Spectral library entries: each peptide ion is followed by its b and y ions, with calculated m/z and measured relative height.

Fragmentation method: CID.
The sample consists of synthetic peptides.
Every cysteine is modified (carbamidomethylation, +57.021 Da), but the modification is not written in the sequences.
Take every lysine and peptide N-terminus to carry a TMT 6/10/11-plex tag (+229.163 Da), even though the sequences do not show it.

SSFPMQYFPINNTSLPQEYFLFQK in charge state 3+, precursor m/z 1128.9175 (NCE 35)
<peaks>
376.276;13 [y_1]
404.234;2 [b_2]
456.281;2 [y_5 2+]
504.334;13 [y_2]
551.303;12 [b_3]
602.334;3 [y_7 2+]
648.355;2 [b_4]
651.403;16 [y_3]
666.363;2 [y_8 2+]
714.890;65 [y_9 2+]
764.487;16 [y_4]
779.396;7 [b_5]
814.948;4 [y_11 2+]
865.472;6 [y_12 2+]
907.455;13 [b_6]
911.555;18 [y_5]
922.493;8 [y_13 2+]
979.515;20 [y_14 2+]
1036.057;4 [y_15 2+]
1070.518;28 [b_7]
1074.619;19 [y_6]
1084.583;91 [y_16 2+]
1158.117;24 [y_17 2+]
1203.661;8 [y_7]
1217.586;94 [b_8]
1239.649;5 [y_18 2+]
1303.678;4 [y_19 2+]
1314.639;1 [b_9]
1331.720;4 [y_8]
1369.198;4 [y_20 2+]
1417.725;8 [y_21 2+]
1427.723;20 [b_10]
1428.772;100 [y_9]
1491.259;1 [y_22 2+]
1541.766;13 [b_11]
1628.889;5 [y_11]
1655.809;4 [b_12]
1729.936;2 [y_12]
1756.857;4 [b_13]
1843.889;3 [b_14]
1956.973;15 [b_15]
1958.022;20 [y_14]
</peaks>

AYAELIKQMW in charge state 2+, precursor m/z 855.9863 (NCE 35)
<peaks>
301.207;12 [b_1]
464.196;18 [y_3]
535.308;14 [b_3]
624.355;42 [y_8 2+]
664.350;39 [b_4]
688.421;100 [b_8 2+]
753.941;73 [b_9 2+]
777.434;41 [b_5]
821.454;44 [y_4]
890.518;27 [b_6]
934.538;24 [y_5]
1047.622;28 [y_6]
1176.665;17 [y_7]
1247.702;26 [y_8]
1375.835;1 [b_8]
1410.765;18 [y_9]
</peaks>

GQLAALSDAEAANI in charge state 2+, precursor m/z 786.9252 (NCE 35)
<peaks>
246.145;8 [y_2]
317.182;4 [y_3]
388.219;8 [y_4]
415.250;10 [b_2]
517.262;4 [y_5]
528.334;49 [b_3]
588.299;4 [y_6]
599.371;35 [b_4]
670.409;100 [b_5]
703.326;6 [y_7]
870.525;26 [b_7]
903.442;6 [y_9]
974.479;6 [y_10]
985.552;18 [b_8]
1045.516;4 [y_11]
1056.589;24 [b_9]
1185.631;35 [b_10]
1256.668;18 [b_11]
1327.706;35 [b_12]
</peaks>

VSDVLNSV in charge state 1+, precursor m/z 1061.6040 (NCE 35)
<peaks>
329.239;7 [b_1]
416.271;6 [b_2]
531.298;100 [b_3]
630.366;58 [b_4]
733.373;4 [y_7]
743.450;65 [b_5]
857.493;69 [b_6]
944.525;49 [b_7]
</peaks>

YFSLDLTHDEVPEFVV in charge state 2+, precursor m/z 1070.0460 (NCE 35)
<peaks>
393.234;2 [b_1]
535.761;1 [y_9 2+]
590.318;41 [y_5]
603.821;1 [b_8 2+]
627.334;2 [b_3]
661.335;10 [b_9 2+]
689.387;3 [y_6]
725.856;40 [b_10 2+]
756.883;2 [y_13 2+]
775.390;70 [b_11 2+]
823.917;7 [b_12 2+]
855.445;26 [b_5]
873.933;2 [y_15 2+]
888.438;24 [b_13 2+]
933.456;5 [y_8]
961.972;31 [b_14 2+]
968.529;18 [b_6]
1011.507;99 [b_15 2+]
1171.563;3 [y_10]
1206.636;8 [b_8]
1284.647;7 [y_11]
1321.663;6 [b_9]
1450.705;11 [b_10]
1549.774;100 [b_11]
</peaks>

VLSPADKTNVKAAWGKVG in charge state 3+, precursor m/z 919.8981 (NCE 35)
<peaks>
329.239;20 [b_1]
388.237;1 [y_5 2+]
423.755;1 [y_6 2+]
442.323;12 [b_2]
459.274;4 [y_7 2+]
529.355;19 [b_3]
532.366;7 [y_3]
585.368;4 [b_7 2+]
589.387;14 [y_4]
626.407;4 [b_4]
635.892;4 [b_8 2+]
637.903;8 [y_8 2+]
687.437;11 [y_9 2+]
692.914;13 [b_9 2+]
697.445;10 [b_5]
742.448;12 [b_10 2+]
744.459;17 [y_10 2+]
775.466;24 [y_5]
794.982;8 [y_11 2+]
812.472;51 [b_6]
846.503;29 [y_6]
921.077;5 [b_11 2+]
956.595;10 [b_12 2+]
973.611;100 [y_12 2+]
992.114;13 [b_13 2+]
1031.125;7 [y_13 2+]
1066.643;8 [y_14 2+]
1085.154;13 [b_14 2+]
1113.664;7 [b_15 2+]
1115.170;28 [y_15 2+]
1158.686;41 [y_16 2+]
1169.729;7 [b_7]
1215.228;34 [y_17 2+]
1270.777;2 [b_8]
1274.798;12 [y_8]
1292.293;16 [b_16 2+]
1373.867;4 [y_9]
1384.820;4 [b_9]
1483.888;2 [b_10]
1487.910;2 [y_10]
1588.958;2 [y_11]
</peaks>

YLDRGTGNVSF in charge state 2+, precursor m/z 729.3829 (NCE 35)
<peaks>
253.118;5 [y_2]
393.234;16 [b_1]
417.737;1 [b_5 2+]
468.261;3 [b_6 2+]
496.772;4 [b_7 2+]
506.318;13 [b_2]
523.251;5 [y_5]
553.793;65 [b_8 2+]
603.327;42 [b_9 2+]
621.345;98 [b_3]
624.299;5 [y_6]
646.843;80 [b_10 2+]
681.320;4 [y_7]
777.446;10 [b_4]
834.467;2 [b_5]
837.421;100 [y_8]
935.515;5 [b_6]
952.448;12 [y_9]
992.536;2 [b_7]
1065.532;26 [y_10]
1106.579;11 [b_8]
1205.648;8 [b_9]
1292.680;1 [b_10]
</peaks>

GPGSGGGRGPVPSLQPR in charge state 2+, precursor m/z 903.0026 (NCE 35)
<peaks>
272.172;11 [y_2]
287.192;5 [b_1]
400.230;5 [y_3]
441.266;5 [b_3]
447.264;2 [y_8 2+]
513.314;7 [y_4]
528.298;7 [b_4]
554.807;7 [b_11 2+]
582.336;5 [y_11 2+]
585.319;2 [b_5]
600.346;5 [y_5]
603.333;5 [b_12 2+]
610.847;5 [y_12 2+]
639.357;11 [y_13 2+]
642.341;5 [b_6]
646.849;5 [b_13 2+]
682.873;7 [y_14 2+]
697.399;39 [y_6]
699.362;9 [b_7]
703.391;11 [b_14 2+]
711.384;7 [y_15 2+]
759.910;16 [y_16 2+]
767.420;100 [b_15 2+]
796.468;5 [y_7]
815.947;36 [b_16 2+]
855.463;45 [b_8]
893.520;16 [y_8]
912.485;5 [b_9]
950.542;61 [y_9]
1106.643;2 [y_10]
1108.606;34 [b_11]
1163.664;2 [y_11]
1220.686;2 [y_12]
1277.707;2 [y_13]
1292.691;7 [b_13]
1405.775;14 [b_14]
1533.833;50 [b_15]
1630.886;20 [b_16]
</peaks>

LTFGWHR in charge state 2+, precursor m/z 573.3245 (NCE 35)
<peaks>
175.119;36 [y_1]
278.143;4 [y_4 2+]
312.178;6 [y_2]
343.254;39 [b_1]
444.302;25 [b_2]
486.269;42 [b_6 2+]
498.257;9 [y_3]
555.279;45 [y_4]
591.370;14 [b_3]
648.392;38 [b_4]
702.347;29 [y_5]
803.395;92 [y_6]
834.471;100 [b_5]
971.530;99 [b_6]
</peaks>

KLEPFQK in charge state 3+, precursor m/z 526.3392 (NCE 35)
<peaks>
294.218;8 [b_1 2+]
350.760;13 [b_2 2+]
374.731;9 [y_4 2+]
376.276;10 [y_1]
415.281;100 [b_3 2+]
463.807;10 [b_4 2+]
495.795;1 [y_6 2+]
504.334;20 [y_2]
537.342;6 [b_5 2+]
587.428;5 [b_1]
601.371;10 [b_6 2+]
651.403;6 [y_3]
700.512;3 [b_2]
748.456;56 [y_4]
829.555;12 [b_3]
877.498;4 [y_5]
990.582;2 [y_6]
</peaks>

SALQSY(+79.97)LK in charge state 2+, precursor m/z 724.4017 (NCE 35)
<peaks>
317.202;27 [b_1]
376.276;57 [y_1]
388.239;51 [b_2]
474.244;7 [y_5 2+]
489.360;24 [y_2]
501.323;70 [b_3]
566.304;2 [y_7 2+]
629.382;77 [b_4]
716.414;100 [b_5]
732.389;9 [y_3]
819.422;66 [y_4]
959.444;11 [b_6]
1060.564;39 [y_6]
1072.528;27 [b_7]
1131.601;25 [y_7]
</peaks>

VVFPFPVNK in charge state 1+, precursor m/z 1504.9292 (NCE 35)
<peaks>
428.307;2 [b_2]
490.319;8 [y_2]
575.375;18 [b_3]
672.428;4 [b_4]
686.440;64 [y_4]
819.497;30 [b_5]
833.508;6 [y_5]
916.549;1 [b_6]
930.561;100 [y_6]
1015.618;18 [b_7]
1077.629;64 [y_7]
1129.661;21 [b_8]
1176.698;38 [y_8]
</peaks>

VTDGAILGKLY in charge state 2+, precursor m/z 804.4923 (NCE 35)
<peaks>
329.239;11 [b_1]
430.286;7 [b_2]
545.313;94 [b_3]
602.335;6 [b_4]
652.423;5 [y_3]
657.413;44 [b_9 2+]
673.372;19 [b_5]
709.445;28 [y_4]
713.955;63 [b_10 2+]
786.456;23 [b_6]
822.529;22 [y_5]
899.540;16 [b_7]
935.613;13 [y_6]
956.561;3 [b_8]
1006.650;5 [y_7]
1063.671;100 [y_8]
1178.698;9 [y_9]
1279.746;25 [y_10]
</peaks>

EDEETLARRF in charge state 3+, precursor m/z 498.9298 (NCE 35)
<peaks>
166.086;8 [y_1]
275.166;3 [y_4 2+]
322.187;6 [y_2]
331.708;7 [y_5 2+]
359.213;10 [b_1]
382.232;100 [y_6 2+]
446.754;61 [y_7 2+]
474.240;78 [b_2]
511.275;73 [y_8 2+]
549.326;4 [y_4]
568.788;13 [y_9 2+]
587.301;19 [b_8 2+]
603.282;48 [b_3]
662.410;7 [y_5]
665.352;22 [b_9 2+]
732.325;53 [b_4]
833.373;11 [b_5]
946.457;2 [b_6]
1017.494;1 [b_7]
</peaks>